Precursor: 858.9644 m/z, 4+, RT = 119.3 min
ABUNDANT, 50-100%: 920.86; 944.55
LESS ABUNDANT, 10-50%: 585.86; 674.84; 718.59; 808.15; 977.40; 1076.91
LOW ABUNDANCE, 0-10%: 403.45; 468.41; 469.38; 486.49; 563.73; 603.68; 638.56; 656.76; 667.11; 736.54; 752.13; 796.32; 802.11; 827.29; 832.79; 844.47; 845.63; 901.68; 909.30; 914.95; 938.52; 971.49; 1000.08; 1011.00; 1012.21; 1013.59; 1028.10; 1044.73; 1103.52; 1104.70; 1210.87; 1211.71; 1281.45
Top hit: (ac)-STATTVAPAGIPATPGPVNPPPPEVSNPSK(tmt)PGR
Conf.: 0.90
Calculated monoisotopic mass: 3431.8252 Da
Precursor mass error: +1.0 ppm
Matched intensity: 77%
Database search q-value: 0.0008
Measured neutral mass: 3431.828 Da
Residues the ladder does not order: S1-A3, P8-G10, I11-T14, P15-G16, P17-V18, P20-E24, V25-R33
Peak identities:
585.86: y9 2+
718.59: b16 2+
808.15: y22 3+ or b18-NH3 2+
844.47: y14 2+
845.63: y23 3+
901.68: y15 2+
920.86: y26 3+
944.55: y27 3+
977.40: y28 3+
1044.73: y30 3+
1076.91: y19 2+

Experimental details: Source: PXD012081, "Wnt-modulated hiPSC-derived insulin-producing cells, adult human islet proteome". The biological source of the sample is Homo sapiens. Sample conditions: run type: fraction series; material: hiPSC-derived pancreatic endocrine cells and adult pancreatic islets (mixed in TMT pool); extract: basic pH reversed-phase peptide fraction. The digesting enzyme was trypsin. Recorded with CID fragmentation (instrument: Orbitrap Fusion). Fragments were measured at unit resolution, so match them within 0.5 m/z.